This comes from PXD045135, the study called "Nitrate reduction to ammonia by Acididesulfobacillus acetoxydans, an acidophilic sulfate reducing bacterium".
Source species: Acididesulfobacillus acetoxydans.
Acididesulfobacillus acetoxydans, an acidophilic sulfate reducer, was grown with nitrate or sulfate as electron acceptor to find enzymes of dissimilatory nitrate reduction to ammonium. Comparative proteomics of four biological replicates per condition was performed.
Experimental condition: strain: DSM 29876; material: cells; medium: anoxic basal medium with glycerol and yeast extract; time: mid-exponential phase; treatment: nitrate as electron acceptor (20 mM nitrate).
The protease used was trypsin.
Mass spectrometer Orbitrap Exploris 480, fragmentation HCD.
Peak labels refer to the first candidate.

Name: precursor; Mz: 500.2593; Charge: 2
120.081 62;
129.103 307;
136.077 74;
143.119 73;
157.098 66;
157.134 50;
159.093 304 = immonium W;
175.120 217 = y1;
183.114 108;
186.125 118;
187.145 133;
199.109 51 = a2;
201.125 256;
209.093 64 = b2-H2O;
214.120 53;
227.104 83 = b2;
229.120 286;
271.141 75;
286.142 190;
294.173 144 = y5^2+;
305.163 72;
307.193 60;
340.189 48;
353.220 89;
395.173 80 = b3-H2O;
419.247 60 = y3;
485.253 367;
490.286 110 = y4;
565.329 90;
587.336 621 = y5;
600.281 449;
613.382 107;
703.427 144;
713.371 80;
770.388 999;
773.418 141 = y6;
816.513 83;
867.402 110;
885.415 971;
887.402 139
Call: EPWPAMLR [fairly high]
Molecular formula: C46H70N12O11S; Share of listed intensity explained: 25%; Bonds covered: 5 of 7; From protein: Acetyl-coenzyme A synthetase (acsA, A0A8S0W2W4); Species: Acididesulfobacillus acetoxydans; Residues the ladder does not order: E1-P2, M6-L7